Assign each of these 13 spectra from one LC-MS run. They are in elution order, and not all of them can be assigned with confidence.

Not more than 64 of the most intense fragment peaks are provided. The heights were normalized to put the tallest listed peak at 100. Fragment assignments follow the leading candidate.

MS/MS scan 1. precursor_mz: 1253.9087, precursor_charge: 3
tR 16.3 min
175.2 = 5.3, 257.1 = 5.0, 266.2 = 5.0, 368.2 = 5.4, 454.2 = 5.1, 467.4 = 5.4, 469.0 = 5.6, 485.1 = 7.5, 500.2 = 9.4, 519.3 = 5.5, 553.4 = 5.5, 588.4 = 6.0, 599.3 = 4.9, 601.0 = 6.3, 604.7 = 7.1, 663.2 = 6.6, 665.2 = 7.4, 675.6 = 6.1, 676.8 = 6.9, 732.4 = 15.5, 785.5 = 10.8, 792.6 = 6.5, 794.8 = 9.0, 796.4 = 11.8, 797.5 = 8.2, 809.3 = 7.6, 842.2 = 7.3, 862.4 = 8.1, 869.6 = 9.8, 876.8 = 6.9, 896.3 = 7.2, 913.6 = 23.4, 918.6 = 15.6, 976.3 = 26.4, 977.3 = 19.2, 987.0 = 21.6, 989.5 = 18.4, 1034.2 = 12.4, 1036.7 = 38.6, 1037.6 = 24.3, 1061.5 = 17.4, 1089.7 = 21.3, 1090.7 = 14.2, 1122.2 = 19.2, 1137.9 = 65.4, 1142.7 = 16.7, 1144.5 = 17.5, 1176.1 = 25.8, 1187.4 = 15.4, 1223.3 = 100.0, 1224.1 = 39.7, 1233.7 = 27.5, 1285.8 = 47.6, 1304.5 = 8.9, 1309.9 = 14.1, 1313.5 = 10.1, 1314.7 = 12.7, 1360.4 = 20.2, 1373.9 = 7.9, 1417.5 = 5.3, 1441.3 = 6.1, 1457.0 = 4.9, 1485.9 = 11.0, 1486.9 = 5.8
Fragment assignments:
862.4 → y7
989.5 → y18++
1089.7 → y20++ +AE
1137.9 → y21++ +P
1309.9 → y24++ +TEL
1360.4 → y25++ +T
500.2 → b5
599.3 → b6 +V
785.5 → b8 +AD
913.6 → b9 +Q
1142.7 → b11 +QT
1485.9 → b14 +TEL
1314.7 → y12-H2O
368.2 → b4-NH3
896.3 → b9-NH3
1313.5 → b25-H2O++ or b25-NH3++
1486.9 → b14 13C
Potential peptides:
  GKQADVADQQTTELPAEN(deam)GETENQSPASEEEKEAK	low
  GKQADVADQQTTELPAENGETEN(deam)QSPASEEEKEAK	very low
  GKQADVADQQTTELPAENGETENQ(deam)SPASEEEKEAK	very low
Precursor neutral mass: 3758.704 Da

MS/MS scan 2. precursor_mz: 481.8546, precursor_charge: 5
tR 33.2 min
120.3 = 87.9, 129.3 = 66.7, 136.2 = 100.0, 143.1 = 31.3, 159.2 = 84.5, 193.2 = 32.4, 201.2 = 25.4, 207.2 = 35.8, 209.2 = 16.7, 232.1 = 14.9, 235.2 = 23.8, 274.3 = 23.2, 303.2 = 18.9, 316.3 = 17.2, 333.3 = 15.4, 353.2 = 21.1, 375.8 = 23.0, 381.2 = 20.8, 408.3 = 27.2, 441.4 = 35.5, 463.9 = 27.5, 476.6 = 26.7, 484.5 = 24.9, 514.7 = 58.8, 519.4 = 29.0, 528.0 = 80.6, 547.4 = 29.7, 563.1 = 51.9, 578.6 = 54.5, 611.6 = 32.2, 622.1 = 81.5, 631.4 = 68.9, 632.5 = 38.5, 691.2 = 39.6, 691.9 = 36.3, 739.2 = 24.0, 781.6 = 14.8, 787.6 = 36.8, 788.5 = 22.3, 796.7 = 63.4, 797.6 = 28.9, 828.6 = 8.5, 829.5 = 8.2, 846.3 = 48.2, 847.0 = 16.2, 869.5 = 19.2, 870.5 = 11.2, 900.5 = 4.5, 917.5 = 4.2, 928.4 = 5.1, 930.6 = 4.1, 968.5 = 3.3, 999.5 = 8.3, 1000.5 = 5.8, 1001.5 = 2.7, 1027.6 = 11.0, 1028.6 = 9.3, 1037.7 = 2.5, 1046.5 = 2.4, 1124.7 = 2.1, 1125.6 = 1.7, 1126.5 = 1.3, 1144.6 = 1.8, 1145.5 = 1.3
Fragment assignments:
484.5 → y8++
578.6 → y10++ +TS
622.1 → y11++ +S
739.2 → y13++ +AY
796.7 → y14++ +D
846.3 → y15++ +V
691.2 → y19+++
235.2 → b2 +FS
928.4 → b9
999.5 → b10 +A
1037.7 → y9-NH3
316.3 → b3-H2O
207.2 → a2
900.5 → a9
528.0 → y9++ or y4
120.3 → F immonium
136.2 → Y immonium
Potential peptides:
  FSVADGHVDAYSTSAVLRRPQK via the M+1 peak	high
Monoisotopic mass: 2403.2295 Da
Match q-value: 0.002
Precursor neutral mass: 2404.237 Da (M+1 peak)

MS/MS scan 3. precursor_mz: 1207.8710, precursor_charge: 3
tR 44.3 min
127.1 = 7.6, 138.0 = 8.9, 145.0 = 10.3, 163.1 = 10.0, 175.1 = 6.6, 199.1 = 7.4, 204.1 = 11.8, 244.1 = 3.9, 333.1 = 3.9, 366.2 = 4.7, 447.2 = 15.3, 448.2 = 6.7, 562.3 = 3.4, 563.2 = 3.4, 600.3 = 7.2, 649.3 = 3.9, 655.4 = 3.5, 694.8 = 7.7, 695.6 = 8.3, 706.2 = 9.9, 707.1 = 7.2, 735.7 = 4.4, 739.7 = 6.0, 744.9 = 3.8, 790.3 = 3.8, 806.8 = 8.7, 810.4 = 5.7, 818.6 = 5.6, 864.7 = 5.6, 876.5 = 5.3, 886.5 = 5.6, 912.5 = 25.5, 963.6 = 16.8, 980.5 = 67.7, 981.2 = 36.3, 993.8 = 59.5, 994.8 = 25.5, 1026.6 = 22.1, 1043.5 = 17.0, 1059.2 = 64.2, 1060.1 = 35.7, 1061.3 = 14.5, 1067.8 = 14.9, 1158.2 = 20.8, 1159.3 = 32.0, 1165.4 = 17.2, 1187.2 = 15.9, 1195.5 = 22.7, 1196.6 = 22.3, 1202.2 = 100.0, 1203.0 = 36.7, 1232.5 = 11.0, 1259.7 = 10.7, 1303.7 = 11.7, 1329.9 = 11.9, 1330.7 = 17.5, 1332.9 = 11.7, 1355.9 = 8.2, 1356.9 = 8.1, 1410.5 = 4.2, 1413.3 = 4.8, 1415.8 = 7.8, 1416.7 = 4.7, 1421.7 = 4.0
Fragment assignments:
333.1 → y3 +GEK
447.2 → y4 +N
562.3 → y5 +D
649.3 → y6 +S
876.5 → y9 +GIG
963.6 → y10 +S
1232.5 → y13 +GPD
806.8 → y16++ +KN(deam)H
912.5 → y18++ +PN
993.8 → y19++ +Y
1067.8 → y20++ +F
145.0 → b2++ +RM
600.3 → b5 +PSQ
810.4 → b7 +PL
1026.6 → b9 +TD
818.6 → b14++
1195.5 → b20++
1159.3 → b32+++
706.2 → y7 or y20-H2O+++
1059.2 → b29+++ or y20-NH3++
1355.9 → b12-H2O or y25++
1202.2 → precursor-H2O+++
Potential peptides:
  RMPSQPLTDSMEDFYPNKN(deam)HGPDSGIGSDNGEK	medium
  RMPSQPLTDSMEDFYPN(deam)KNHGPDSGIGSDNGEK	very low
Precursor neutral mass: 3620.591 Da

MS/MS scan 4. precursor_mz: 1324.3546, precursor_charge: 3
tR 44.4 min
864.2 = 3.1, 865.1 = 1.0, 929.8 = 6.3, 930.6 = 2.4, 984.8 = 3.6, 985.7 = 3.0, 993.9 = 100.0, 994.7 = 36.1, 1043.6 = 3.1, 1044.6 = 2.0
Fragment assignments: no assignments
Potential peptides:
  ETSAVAEAQKLMVQAADLLSAIHTSLHHGIQAQNGTTK via the M+1 peak	low
Precursor neutral mass: 3970.042 Da (M+1 peak)

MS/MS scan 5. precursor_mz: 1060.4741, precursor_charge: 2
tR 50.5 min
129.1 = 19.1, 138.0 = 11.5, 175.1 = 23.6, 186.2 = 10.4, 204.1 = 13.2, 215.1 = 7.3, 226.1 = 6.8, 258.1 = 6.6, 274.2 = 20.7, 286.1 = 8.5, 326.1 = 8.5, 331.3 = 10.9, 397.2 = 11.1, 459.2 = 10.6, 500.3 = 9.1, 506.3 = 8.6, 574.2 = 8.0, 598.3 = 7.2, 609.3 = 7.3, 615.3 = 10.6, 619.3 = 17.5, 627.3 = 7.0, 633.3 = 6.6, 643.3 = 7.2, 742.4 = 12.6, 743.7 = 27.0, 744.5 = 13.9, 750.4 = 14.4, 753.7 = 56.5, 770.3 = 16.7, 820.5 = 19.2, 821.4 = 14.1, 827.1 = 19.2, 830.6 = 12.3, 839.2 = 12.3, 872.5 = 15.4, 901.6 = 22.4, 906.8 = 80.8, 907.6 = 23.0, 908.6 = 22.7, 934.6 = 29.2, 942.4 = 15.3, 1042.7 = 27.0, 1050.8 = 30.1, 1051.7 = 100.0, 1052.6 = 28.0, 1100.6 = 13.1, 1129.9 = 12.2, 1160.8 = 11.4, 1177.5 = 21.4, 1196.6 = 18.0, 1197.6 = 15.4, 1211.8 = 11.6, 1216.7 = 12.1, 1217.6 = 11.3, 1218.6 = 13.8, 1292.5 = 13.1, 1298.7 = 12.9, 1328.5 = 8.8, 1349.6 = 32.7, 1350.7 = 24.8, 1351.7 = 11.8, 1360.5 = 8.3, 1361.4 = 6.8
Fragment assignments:
175.1 → y1 +R
274.2 → y2 +V
506.3 → y4 +CE
619.3 → y5 +L
750.4 → y6 +M
821.4 → y7 +A
934.6 → y8 +L
1177.5 → y10 +QD
1292.5 → y11 +D
1349.6 → y12 +G
633.3 → b6
770.3 → b7 +H
942.4 → b9 +GD
286.1 → b3-H2O
615.3 → b6-H2O
1050.8 → precursor-H2O++
1350.7 → y12 13C
Potential peptides:
  ATMNNTHGDQDLAMLCEVR via the M+1 peak	high
Monoisotopic mass: 2117.9292 Da
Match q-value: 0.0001
Precursor neutral mass: 2118.934 Da (M+1 peak)

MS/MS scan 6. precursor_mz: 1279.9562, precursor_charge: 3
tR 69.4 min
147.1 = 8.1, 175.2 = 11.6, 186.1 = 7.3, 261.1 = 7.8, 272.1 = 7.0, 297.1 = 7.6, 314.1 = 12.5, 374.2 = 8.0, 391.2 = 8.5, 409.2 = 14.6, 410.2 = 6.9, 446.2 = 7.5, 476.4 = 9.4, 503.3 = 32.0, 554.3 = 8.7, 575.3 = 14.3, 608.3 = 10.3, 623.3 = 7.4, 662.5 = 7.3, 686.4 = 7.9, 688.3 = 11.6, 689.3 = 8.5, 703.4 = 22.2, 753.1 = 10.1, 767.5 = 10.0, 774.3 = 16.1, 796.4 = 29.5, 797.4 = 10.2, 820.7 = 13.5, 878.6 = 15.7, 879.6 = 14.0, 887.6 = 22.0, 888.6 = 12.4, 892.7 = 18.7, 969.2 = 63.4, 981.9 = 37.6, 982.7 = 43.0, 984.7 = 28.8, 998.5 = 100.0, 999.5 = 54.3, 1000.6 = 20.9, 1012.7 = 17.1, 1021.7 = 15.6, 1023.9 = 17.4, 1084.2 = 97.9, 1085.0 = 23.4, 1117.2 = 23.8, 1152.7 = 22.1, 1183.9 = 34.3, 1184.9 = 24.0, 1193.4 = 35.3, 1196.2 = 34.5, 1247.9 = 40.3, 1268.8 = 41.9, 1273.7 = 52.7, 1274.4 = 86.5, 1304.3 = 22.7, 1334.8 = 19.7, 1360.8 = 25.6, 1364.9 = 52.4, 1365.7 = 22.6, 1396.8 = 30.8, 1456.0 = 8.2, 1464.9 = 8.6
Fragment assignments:
175.2 → y1 +R
272.1 → y2 +P
503.3 → y4 +CK
969.2 → y16++
1196.2 → y20++
1304.3 → y22++ +TD
1360.8 → y23++ +L
1464.9 → y25++ +HA
1084.2 → y28+++ +HAL
1193.4 → y31+++ +IVD
261.1 → b2 +ME
374.2 → b3 +I
796.4 → b7
446.2 → b8-H2O++
1273.7 → precursor-H2O+++
797.4 → b7 13C
Potential peptides:
  MEIVDHALHALTDEVIIPHSGWEREPNEDCKPR via the M+1 peak	fairly high
Monoisotopic mass: 3835.8410 Da
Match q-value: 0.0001
Precursor neutral mass: 3836.847 Da (M+1 peak)

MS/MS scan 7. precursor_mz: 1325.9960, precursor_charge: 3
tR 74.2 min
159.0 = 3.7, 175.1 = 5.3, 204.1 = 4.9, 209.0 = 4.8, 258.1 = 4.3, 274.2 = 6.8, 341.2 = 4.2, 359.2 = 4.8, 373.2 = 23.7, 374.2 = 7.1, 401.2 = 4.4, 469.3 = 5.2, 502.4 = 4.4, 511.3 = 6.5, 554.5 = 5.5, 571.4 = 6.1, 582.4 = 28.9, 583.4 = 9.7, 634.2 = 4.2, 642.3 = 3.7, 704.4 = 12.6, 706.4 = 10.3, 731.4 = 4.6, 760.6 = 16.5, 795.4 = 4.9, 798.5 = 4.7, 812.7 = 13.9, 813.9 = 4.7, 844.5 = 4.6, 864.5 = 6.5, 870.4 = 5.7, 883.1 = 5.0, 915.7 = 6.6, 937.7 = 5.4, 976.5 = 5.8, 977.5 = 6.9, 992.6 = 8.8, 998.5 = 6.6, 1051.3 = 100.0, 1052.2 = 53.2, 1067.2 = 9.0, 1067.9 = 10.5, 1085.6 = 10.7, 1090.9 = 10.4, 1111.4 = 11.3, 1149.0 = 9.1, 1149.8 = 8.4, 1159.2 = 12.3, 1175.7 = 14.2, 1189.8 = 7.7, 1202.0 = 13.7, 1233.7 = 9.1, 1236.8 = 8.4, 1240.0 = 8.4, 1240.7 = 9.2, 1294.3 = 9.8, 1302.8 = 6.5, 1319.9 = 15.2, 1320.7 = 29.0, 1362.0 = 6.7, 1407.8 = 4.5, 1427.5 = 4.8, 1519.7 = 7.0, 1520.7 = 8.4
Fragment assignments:
373.2 → y3 +PEK
704.4 → y6 +PAY
976.5 → y9 +GSQ
1090.9 → y19++
341.2 → b3 +LVQ
469.3 → b4 +Q
582.4 → b5 +L
992.6 → b18++
1111.4 → b20++ +TH
1175.7 → b21++ +Q
1240.0 → b22++ +E
1202.0 → b32+++
258.1 → y2-H2O
1319.9 → precursor-H2O+++
374.2 → y3 13C
583.4 → b5 13C
Potential peptides:
  LVQQLRAEKESLESALMGTHQELEMFGSQPAYPEK via the M+1 peak	fairly high
Monoisotopic mass: 3973.9554 Da
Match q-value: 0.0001
Precursor neutral mass: 3974.966 Da (M+1 peak)

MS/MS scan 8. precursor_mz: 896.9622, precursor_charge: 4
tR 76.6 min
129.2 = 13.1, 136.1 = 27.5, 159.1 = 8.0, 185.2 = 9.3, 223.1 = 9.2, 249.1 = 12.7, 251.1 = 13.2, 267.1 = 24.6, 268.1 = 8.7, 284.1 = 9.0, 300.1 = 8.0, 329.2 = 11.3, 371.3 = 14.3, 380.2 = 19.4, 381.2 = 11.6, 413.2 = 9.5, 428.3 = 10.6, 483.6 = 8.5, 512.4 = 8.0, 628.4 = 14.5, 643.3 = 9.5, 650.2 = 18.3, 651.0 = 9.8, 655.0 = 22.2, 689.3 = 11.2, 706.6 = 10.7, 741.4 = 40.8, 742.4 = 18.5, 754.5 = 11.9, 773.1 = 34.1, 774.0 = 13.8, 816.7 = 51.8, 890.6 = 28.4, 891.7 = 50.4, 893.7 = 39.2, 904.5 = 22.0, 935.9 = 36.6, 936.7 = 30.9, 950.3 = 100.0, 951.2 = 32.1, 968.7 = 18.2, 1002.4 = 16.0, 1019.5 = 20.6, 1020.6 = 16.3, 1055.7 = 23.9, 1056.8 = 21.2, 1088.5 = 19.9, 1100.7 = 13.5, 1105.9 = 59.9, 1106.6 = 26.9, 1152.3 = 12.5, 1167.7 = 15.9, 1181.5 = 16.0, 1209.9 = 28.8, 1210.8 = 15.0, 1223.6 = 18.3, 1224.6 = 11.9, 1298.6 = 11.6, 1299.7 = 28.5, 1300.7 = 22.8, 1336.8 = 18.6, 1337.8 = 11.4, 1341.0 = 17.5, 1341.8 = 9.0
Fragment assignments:
329.2 → y3 +GPR
428.3 → y4 +V
741.4 → y7 +PTD
371.3 → y7++
904.5 → y8 +Y
1019.5 → y9 +D
1223.6 → y11 +GF
655.0 → b12++
816.7 → b15++ +PPE
893.7 → b17++ +PG
950.3 → b18++ +L
1181.5 → b22++
1209.9 → b23++ +G
1341.0 → b25++ +FD
136.1 → Y immonium
742.4 → y7 13C
1020.6 → y9 13C
1224.6 → y11 13C
Potential peptides:
  SRLLSPIASNRLPPEPGLPDSYGFDYPTDVGPR via the M+1 peak	fairly high
Monoisotopic mass: 3582.8107 Da
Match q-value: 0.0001
Precursor neutral mass: 3583.820 Da (M+1 peak)

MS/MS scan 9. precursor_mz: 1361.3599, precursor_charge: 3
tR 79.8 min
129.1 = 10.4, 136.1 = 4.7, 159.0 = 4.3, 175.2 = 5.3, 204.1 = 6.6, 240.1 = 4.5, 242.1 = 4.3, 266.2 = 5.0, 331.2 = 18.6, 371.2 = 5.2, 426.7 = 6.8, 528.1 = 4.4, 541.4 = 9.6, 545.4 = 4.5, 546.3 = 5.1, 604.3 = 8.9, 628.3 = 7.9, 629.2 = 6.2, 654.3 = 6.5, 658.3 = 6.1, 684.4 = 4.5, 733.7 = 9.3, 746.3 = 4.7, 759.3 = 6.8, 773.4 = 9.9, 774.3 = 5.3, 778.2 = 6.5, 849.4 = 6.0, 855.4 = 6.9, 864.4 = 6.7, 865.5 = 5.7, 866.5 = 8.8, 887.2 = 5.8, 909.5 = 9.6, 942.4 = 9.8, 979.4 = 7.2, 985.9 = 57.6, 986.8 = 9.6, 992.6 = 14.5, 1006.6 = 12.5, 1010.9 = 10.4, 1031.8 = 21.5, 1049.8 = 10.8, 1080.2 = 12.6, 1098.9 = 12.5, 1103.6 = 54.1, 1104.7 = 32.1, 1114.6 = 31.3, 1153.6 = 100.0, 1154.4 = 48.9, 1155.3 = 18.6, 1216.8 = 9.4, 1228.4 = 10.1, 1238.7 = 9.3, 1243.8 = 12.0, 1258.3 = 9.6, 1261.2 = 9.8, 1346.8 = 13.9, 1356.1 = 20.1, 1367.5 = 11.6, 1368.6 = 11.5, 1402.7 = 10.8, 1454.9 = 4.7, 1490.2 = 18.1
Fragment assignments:
331.2 → y3 +PSK
541.4 → y5 +PL
628.3 → y6 +S
909.5 → y9 +PPS
1006.6 → y10 +P
1103.6 → y11 +P
1346.8 → y14 +TAA
985.9 → y21++
1049.8 → y22++ +K
1098.9 → y32+++
604.3 → b5
1367.5 → b12
733.7 → b13++ +V
992.6 → b17++
1153.6 → b20++ +KPP
1490.2 → b28++
129.1 → a1 or y1-H2O
1238.7 → b11 or b22++
1104.7 → y11 13C
1368.6 → b12 13C
Potential peptides:
  RQAFTPSSTMMEVFLQEKPPAVATSTAAPPPPSSPLPSK via the M+1 peak	very low
  RQAFTPSSTMMEVFLQ(deam)EKPPAVATSTAAPPPPSSPLPSK	very low
Precursor neutral mass: 4081.058 Da (M+1 peak)

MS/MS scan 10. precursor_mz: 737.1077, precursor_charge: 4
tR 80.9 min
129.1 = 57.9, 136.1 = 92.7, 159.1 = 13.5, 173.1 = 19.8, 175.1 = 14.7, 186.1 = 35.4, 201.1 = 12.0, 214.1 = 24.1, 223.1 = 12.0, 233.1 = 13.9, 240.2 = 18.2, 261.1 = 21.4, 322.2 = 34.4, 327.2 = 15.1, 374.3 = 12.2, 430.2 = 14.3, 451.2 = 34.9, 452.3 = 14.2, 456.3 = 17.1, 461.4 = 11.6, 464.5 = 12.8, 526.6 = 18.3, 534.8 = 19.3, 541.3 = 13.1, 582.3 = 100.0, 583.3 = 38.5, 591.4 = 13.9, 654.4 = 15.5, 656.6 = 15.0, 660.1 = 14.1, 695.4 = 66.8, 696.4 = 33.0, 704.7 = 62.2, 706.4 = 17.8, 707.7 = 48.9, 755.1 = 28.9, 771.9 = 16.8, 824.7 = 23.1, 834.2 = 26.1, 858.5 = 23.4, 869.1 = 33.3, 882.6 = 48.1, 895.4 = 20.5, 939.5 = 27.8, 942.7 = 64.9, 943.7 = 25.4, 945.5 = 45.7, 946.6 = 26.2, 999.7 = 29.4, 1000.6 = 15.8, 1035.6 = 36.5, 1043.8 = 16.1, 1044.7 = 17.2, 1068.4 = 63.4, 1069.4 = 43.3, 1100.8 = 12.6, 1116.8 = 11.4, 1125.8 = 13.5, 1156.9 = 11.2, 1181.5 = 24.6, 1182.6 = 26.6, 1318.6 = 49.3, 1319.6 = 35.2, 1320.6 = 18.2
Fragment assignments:
175.1 → y1 +R
322.2 → y2 +F
451.2 → y3 +E
582.3 → y4 +M
695.4 → y5 +L
858.5 → y6 +Y
945.5 → y7 +S
1318.6 → y10 +PYL
660.1 → y10++
882.6 → y14++
173.1 → b2 +GD
1068.4 → b9
534.8 → b9++
1181.5 → b10 +I
591.4 → b10++
1125.8 → b19++
1116.8 → b19-H2O++
136.1 → Y immonium
452.3 → y3 13C
583.3 → y4 13C
696.4 → y5 13C
946.6 → y7 13C
1069.4 → b9 13C
1319.6 → y10 13C
Potential peptides:
  GDGNIRYYEISTEKPYLSYLMEFR via the M+1 peak	medium
  GDGN(deam)IRYYEISTEKPYLSYLMEFR	very low
Precursor neutral mass: 2944.402 Da (M+1 peak)

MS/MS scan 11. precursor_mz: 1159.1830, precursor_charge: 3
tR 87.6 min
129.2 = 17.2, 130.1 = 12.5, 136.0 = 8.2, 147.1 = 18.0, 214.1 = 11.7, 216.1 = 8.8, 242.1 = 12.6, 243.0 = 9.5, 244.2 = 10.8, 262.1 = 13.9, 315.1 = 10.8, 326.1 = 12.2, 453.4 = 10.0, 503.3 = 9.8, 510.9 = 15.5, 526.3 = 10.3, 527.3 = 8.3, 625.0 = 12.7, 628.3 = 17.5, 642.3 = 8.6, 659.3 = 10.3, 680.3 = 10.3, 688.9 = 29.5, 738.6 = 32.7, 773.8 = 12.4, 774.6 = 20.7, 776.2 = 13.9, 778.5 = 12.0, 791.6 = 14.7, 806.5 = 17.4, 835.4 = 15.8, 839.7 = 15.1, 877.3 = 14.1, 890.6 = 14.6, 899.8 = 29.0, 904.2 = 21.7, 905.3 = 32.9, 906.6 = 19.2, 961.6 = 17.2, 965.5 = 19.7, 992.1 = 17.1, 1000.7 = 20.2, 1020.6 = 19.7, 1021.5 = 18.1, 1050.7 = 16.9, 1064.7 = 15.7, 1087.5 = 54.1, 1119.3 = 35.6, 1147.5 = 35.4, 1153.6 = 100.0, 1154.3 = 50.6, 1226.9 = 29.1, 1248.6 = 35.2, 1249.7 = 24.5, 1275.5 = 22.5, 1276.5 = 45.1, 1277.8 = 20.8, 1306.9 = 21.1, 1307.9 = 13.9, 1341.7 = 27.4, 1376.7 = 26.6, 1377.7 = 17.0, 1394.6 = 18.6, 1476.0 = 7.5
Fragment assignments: no assignments
Potential peptides: none found
Precursor neutral mass: 3474.527 Da

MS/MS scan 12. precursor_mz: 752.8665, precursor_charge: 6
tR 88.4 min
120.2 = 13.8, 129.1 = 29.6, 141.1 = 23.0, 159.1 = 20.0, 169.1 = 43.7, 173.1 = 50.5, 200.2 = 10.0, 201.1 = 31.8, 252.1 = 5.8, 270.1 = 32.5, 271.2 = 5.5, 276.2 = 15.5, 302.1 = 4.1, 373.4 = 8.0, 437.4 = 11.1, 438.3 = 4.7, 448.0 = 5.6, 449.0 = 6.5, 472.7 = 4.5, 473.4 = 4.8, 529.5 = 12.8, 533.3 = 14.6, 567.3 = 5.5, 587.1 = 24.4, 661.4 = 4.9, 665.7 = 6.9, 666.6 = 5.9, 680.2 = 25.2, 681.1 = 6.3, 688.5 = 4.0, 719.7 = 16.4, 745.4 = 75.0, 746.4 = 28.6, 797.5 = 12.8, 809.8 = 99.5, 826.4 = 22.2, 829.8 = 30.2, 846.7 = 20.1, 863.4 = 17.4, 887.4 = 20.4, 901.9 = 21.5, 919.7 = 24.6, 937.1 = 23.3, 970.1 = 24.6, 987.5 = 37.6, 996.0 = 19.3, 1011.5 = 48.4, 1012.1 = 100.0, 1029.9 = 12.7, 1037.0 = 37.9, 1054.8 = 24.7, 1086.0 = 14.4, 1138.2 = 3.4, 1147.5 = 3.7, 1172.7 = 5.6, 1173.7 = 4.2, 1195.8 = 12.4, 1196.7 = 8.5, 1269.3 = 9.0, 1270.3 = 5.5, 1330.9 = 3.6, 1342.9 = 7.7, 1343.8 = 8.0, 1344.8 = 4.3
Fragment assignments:
276.2 → y2 +TR
533.3 → y4 +QE
745.4 → y6 +PD
373.4 → y6++
437.4 → y7++ +K
472.7 → y8++ +A
529.5 → y9++ +I
1172.7 → y10 +D
587.1 → y10++
680.2 → y11++ +W
1269.3 → y20++
846.7 → y20+++
201.1 → b2 +AE
567.3 → b6
173.1 → a2
270.1 → a3
120.2 → F immonium
159.1 → W immonium
746.4 → y6 13C
1173.7 → y10 13C
Potential peptides:
  AEPATPAEAAQSDRHSLLEHSREFLDFFWDIAKPDQETR via the M+1 peak	very low
Precursor neutral mass: 4511.155 Da (M+1 peak)

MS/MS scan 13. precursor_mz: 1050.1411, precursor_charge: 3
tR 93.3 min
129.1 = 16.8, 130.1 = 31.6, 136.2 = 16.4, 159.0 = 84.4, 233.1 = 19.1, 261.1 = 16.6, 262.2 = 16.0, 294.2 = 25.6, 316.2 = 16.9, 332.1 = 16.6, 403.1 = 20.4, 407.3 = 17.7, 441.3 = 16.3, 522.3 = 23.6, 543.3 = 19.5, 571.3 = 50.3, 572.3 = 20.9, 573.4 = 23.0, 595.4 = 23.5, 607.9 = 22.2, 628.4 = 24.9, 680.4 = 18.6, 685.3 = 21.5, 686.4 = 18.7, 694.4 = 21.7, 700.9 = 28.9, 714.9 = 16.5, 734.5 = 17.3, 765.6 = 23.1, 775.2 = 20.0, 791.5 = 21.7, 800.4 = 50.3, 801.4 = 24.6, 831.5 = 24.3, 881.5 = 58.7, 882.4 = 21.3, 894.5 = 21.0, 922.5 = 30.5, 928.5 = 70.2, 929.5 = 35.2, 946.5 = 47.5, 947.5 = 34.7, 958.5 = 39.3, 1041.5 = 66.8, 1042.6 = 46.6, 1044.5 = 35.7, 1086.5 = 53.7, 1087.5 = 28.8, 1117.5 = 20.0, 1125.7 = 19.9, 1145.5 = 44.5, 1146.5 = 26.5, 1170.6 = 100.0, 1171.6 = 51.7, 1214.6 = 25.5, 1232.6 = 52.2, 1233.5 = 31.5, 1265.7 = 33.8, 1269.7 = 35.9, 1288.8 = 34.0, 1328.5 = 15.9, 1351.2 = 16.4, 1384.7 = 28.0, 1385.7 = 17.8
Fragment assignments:
294.2 → y2 +FK
407.3 → y3 +L
522.3 → y4 +D
685.3 → y5 +Y
800.4 → y6 +D
928.5 → y7 +Q
1041.5 → y8 +I
1170.6 → y9 +E
1269.7 → y10 +V
1384.7 → y11 +D
958.5 → y15++
571.3 → b4
831.5 → b6 +PY
946.5 → b7 +D
1145.5 → b9 +QA
573.4 → b9++
1232.6 → b10 +S
129.1 → y1-H2O
441.3 → b3-NH3
1214.6 → b10-H2O
765.6 → b12-H2O++
543.3 → a4
136.2 → Y immonium
159.0 → W immonium
572.3 → b4 13C
801.4 → y6 13C
929.5 → y7 13C
947.5 → b7 13C
1042.6 → y8 13C
1146.5 → b9 13C
1171.6 → y9 13C
1233.5 → b10 13C
1385.7 → y11 13C
Potential peptides:
  WRDLPYDQASWESEDVEIQDYDLFK via the M+1 peak	low
  WRDLPYDQASWESEDVEIQ(deam)DYDLFK	very low
  WRDLPYDQ(deam)ASWESEDVEIQDYDLFK	very low
Precursor neutral mass: 3147.401 Da (M+1 peak)

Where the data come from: Material from Mus musculus was analysed. Sample details: strain: TX1072 female embryonic stem cell line or derived clone; material: embryonic stem cell nuclear extract; extract: anti-FLAG immunoprecipitation, on-bead digest. Proteolysis: trypsin. These are HCD spectra acquired on Orbitrap Fusion. Fragment m/z values are accurate only to about 0.5.